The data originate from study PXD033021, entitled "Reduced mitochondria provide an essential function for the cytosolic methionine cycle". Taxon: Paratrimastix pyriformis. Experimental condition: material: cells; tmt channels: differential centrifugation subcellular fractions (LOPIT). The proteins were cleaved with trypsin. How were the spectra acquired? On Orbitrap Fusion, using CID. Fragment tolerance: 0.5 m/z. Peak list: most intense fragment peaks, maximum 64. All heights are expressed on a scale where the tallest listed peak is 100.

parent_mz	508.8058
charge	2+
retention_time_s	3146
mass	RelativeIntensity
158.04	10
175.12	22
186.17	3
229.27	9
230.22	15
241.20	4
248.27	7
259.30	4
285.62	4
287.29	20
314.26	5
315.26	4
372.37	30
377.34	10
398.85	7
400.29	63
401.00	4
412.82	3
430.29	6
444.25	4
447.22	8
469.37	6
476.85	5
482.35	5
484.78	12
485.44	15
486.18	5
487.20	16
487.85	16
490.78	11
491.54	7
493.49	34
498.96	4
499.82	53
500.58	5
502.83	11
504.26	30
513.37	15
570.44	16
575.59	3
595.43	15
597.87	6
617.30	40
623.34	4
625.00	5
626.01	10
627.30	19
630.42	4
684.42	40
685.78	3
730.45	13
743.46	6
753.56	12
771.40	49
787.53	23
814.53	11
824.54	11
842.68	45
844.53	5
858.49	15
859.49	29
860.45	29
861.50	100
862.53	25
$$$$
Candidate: (+229.16)-GLIGGGSAR
Conf.: almost certain, 99%
Formula: C40[13C]4H78N13[15N]O13 | Theoretical neutral mass: 1015.5977 Da | Error: -0.7 ppm | Cleavages seen: 8 of 8 | Protein match: Translation initiation factor eIF2B subunit delta (PAPYR_4523, A0ABQ8UJR7) | Order not fixed by the main ion series: none
Interpreted peaks:
- y1-17, 158.04
- y1, 175.12
- a1, 259.30
- b1, 287.29
- a2, 372.37
- b2, 400.29
- y5-17, 430.29
- y5, 447.22
- a3, 485.44
- y6-18, 486.18
- y6-17, 487.20
- parent-18^2, 499.82
- y6, 504.26
- b3, 513.37
- b4, 570.44
- y7, 617.30
- b5, 627.30
- b6, 684.42
- y8, 730.45
- a7, 743.46
- b7, 771.40
- a8, 814.53
- b8-18, 824.54
- b8, 842.68